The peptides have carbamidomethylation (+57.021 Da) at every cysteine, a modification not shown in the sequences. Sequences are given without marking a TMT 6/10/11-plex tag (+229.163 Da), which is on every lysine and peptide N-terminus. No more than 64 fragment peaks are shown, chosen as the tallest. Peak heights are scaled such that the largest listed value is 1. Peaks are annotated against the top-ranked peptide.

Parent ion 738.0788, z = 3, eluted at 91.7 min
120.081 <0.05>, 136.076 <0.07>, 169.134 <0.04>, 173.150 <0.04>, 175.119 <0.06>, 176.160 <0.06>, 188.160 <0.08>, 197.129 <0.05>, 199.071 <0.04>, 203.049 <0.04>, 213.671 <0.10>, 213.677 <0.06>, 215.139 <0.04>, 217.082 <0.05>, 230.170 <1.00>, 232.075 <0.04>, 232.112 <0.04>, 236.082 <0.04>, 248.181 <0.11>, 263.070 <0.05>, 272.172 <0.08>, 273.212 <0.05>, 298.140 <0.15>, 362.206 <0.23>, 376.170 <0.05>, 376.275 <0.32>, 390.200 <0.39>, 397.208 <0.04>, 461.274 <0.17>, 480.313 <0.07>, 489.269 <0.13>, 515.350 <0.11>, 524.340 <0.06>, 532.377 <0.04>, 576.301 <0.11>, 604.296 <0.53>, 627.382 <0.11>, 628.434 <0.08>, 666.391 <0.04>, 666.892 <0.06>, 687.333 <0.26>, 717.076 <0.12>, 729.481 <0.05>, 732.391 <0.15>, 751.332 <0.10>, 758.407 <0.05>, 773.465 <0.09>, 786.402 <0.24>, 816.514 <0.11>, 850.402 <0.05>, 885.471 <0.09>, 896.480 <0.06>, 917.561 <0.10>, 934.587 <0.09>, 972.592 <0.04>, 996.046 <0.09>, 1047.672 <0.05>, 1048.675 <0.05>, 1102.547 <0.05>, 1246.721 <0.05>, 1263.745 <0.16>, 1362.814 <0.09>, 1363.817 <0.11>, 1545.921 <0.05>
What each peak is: 376.28 y1 | 532.38 y2 | 934.59 y6 | 1047.67 y7 | 524.34 y7++ | 1263.75 y9 | 1362.81 y10 | 390.20 b1 | 489.27 b2 | 604.30 b3 | 751.33 b4 | 850.40 b5 | 515.35 y2-NH3 | 628.43 y3-NH3 | 729.48 y4-NH3 | 816.51 y5-NH3 | 917.56 y6-NH3 | 1246.72 y9-NH3 | 687.33 b4-CH4SO | 786.40 b5-CH4SO | 885.47 b6-CH4SO | 362.21 a1 | 461.27 a2 | 576.30 a3 | 732.39 precursor-NH3+++ | 197.13 int. LT-H2O | 199.07 int. SE-H2O | 215.14 int. LT | 217.08 int. SE | 263.07 int. DM(+15.99) | 230.17 cleaved tag | 1048.68 y7 iso1 | 1363.82 y10 iso1
Top candidate: CVDM(+15.99)VVSELTSTIRK (prob. 0.99)
PTMs: oxidation on M4
Molecular formula: C88[13C]8H168N22[15N]2O30S2
Calculated mass: 2211.2009 Da
Precursor mass error: +6.2 ppm
Explained intensity: 72%
Bonds covered: 10 of 14
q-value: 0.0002
Protein match: Isoform 3 of Dynamin-1 (Dnm1, P39053-3)
Location: 427-441
Precursor neutral mass: 2211.215 Da
Residues whose order the peaks leave open: S7-E8, T10-I13

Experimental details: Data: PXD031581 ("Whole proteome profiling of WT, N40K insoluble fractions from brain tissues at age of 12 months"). The origin of the sample is Mus musculus. The sample: run type: fraction series; material: hippocampus; time: 12 months of age; extract: RIPA-insoluble fraction (8 M urea, 2% SDS); tmt mix: wild type and N40K transgenic; fraction: 25. Digest: trypsin. Measured on Q Exactive HF (HCD).